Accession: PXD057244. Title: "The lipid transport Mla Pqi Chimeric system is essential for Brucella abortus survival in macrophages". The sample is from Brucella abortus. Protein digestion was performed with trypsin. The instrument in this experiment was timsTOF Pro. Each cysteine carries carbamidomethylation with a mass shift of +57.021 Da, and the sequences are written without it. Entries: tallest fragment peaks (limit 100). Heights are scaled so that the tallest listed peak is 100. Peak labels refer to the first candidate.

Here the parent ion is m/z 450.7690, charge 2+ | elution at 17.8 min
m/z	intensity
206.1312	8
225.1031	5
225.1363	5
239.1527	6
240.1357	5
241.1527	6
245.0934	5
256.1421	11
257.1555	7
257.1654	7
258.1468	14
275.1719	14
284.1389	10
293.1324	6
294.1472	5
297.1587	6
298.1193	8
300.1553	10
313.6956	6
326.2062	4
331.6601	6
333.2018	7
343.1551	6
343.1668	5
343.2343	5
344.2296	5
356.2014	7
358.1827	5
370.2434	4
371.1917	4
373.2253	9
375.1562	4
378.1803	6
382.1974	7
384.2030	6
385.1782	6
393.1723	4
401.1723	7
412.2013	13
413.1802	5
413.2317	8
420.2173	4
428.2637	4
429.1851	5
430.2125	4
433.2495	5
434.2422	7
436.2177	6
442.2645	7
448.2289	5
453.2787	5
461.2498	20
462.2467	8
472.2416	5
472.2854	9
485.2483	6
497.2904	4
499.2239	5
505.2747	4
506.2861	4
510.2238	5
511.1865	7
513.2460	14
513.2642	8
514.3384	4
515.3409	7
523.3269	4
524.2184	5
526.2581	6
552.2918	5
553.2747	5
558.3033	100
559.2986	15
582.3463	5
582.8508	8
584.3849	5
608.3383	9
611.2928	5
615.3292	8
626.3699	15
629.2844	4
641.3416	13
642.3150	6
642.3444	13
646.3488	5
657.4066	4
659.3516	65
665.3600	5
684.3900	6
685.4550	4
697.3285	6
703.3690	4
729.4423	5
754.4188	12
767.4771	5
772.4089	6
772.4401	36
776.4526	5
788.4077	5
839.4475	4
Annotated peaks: 275.1719: y2 +QK; 461.2498: y3 +W; 558.3033: y4 +P; 659.3516: y5 +T; 772.4401: y6 +L; 343.2343: b3 +KLT; 626.3699: b5 +PW; 754.4188: b6 +Q; 258.1468: y2-NH3; 641.3416: y5-H2O; 326.2062: b3-NH3; 412.2013: PWQ internal; 513.2460: TPWQ internal
Possible peptides: {"KLTPWQK": "very strong, 99%"}
Mass error: +0.6 ppm
Matched intensity: 38%
Backbone bonds with an ion: 6 of 6
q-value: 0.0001
Source protein: Acetyl-coenzyme A carboxylase carboxyl transferase subunit alpha (accA, Q57AM5)
Protein positions: 54-60
Order not fixed by the main ion series: none